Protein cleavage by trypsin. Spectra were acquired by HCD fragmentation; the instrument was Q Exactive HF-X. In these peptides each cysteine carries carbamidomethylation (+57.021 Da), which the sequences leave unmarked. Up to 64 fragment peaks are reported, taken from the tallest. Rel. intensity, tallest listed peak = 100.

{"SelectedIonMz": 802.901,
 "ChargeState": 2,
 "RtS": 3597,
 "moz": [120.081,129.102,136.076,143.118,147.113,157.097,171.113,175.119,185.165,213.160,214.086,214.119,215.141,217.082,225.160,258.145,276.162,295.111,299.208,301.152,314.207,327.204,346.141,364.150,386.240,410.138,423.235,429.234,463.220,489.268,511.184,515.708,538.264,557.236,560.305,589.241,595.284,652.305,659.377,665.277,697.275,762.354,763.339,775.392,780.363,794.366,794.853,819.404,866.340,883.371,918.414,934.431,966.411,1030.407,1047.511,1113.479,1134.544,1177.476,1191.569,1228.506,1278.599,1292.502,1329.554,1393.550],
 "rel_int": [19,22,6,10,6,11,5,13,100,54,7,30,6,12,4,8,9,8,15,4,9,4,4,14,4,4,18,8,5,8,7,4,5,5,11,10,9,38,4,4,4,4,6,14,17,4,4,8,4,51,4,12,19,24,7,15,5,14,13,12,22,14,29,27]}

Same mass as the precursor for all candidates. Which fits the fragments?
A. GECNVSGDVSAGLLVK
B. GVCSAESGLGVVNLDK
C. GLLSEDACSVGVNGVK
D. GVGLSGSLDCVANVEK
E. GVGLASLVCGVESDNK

Result: D, GVGLSGSLDCVANVEK. Matched b and y ions: 1 for A, 4 for B, 2 for C, 13 for D and 6 for E.

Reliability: 99%
What each peak is: a2 at 129.10 | y1 at 147.11 | b2 at 157.10 | b3 at 214.12 | y2-H2O at 258.15 | a4 at 299.21 | b4 at 327.20 | y4 at 489.27 | y5 at 560.31 | y6 at 659.38 | y7 at 819.40 | y8 at 934.43 | y9 at 1047.51 | y10 at 1134.54 | y11 at 1191.57 | y12 at 1278.60